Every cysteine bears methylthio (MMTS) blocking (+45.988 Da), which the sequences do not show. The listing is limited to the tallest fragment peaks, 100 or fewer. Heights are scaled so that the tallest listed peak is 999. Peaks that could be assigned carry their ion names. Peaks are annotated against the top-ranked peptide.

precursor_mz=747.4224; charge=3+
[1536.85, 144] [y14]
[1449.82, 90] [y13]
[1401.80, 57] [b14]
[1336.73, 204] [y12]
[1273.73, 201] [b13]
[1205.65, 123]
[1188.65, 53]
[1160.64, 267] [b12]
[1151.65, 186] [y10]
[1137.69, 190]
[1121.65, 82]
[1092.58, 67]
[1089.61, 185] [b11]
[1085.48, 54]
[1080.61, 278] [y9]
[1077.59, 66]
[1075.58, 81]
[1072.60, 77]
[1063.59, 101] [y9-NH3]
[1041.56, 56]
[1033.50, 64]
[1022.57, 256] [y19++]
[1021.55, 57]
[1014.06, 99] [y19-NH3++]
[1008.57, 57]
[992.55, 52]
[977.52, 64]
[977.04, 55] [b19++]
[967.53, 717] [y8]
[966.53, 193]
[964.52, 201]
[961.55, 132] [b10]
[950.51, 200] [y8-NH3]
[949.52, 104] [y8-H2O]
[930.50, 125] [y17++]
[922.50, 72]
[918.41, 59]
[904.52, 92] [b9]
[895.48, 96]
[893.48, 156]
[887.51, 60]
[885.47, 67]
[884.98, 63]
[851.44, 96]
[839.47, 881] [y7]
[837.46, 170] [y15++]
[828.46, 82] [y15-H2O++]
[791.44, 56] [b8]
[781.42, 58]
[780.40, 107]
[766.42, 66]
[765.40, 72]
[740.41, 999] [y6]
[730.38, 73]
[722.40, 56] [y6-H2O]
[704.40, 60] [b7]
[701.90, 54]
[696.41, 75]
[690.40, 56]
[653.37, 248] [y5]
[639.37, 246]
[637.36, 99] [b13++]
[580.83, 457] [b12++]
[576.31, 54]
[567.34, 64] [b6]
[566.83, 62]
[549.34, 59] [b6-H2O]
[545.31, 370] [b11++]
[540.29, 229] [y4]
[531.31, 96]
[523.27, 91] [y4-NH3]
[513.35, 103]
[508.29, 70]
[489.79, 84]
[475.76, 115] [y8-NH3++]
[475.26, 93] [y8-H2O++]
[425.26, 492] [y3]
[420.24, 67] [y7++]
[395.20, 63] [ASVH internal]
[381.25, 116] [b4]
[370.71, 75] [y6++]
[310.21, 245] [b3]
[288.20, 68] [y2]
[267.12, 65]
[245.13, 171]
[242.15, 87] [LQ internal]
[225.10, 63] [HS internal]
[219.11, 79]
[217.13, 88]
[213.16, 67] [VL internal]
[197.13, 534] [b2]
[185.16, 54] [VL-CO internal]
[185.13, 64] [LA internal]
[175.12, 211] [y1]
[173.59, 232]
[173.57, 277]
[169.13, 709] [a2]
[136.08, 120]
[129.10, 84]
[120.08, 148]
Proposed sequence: PVLASVHSLGQALQVSIDHLR [0.99]
Chemical formula: C99H166N30O29
Cleavages seen: 18 of 20
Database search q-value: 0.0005
Protein: Prominin-2 (Prom2, Q3UUY6)
Location: 247-267
Species: Mus musculus
Peptide ends: one end was not made by the enzyme
Order not fixed by the main ion series: P1-V2, S5-V6

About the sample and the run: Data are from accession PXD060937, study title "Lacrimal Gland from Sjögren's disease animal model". The sample originates from Mus musculus. Experimental condition: material: lacrimal gland; strain: BALB/c; health: healthy control; time: 38 weeks of age; extract: urea lysate, S-Trap tryptic digest. The digesting enzyme was trypsin. The spectra come from Orbitrap Fusion ETD, and fragmentation was by HCD.